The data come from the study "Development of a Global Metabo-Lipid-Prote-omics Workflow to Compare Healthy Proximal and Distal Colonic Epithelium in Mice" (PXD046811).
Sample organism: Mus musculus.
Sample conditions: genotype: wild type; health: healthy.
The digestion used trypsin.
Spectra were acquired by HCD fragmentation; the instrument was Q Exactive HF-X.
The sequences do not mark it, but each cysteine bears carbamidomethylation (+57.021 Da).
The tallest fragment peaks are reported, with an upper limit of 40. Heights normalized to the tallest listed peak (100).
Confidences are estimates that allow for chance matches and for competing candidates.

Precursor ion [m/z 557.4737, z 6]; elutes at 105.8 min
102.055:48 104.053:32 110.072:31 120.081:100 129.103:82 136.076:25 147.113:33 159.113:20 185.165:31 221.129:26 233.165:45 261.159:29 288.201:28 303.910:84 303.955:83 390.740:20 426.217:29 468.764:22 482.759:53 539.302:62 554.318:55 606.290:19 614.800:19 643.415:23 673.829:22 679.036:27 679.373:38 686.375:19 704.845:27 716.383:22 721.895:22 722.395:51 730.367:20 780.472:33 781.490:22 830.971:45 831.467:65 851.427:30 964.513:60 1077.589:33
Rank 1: KLHDEDLLLVEGMSVPKDEAVGALHLIQAAK
ID confidence: probable, 90%
Matched intensity: 53% | Bonds covered: 8 of 30 | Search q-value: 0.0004 | Source protein: Bifunctional UDP-N-acetylglucosamine 2-epimerase/N-acetylmannosamine kinase (Gne, Q91WG8) | Residues: 602-632 | Species: Mus musculus
Peak identities: 129.103 = y(1)-H2O | 831.467 = y(16)^2 iso1 | 539.302 = b(9)^2 | 964.513 = b(8) | 554.318 = y(16)^3 | 482.759 = b(8)^2 | 102.055 = imm. E | 830.971 = y(16)^2 | 679.373 = y(20)^3 iso1 | 1077.589 = b(9) | 780.472 = y(7) | 147.113 = y(1) | 104.053 = imm. M | 110.072 = imm. H | 851.427 = b(7) | 426.217 = b(7)^2 | 679.036 = y(20)^3 | 643.415 = y(6) | 390.740 = y(7)^2 | 606.290 = b(5)-NH3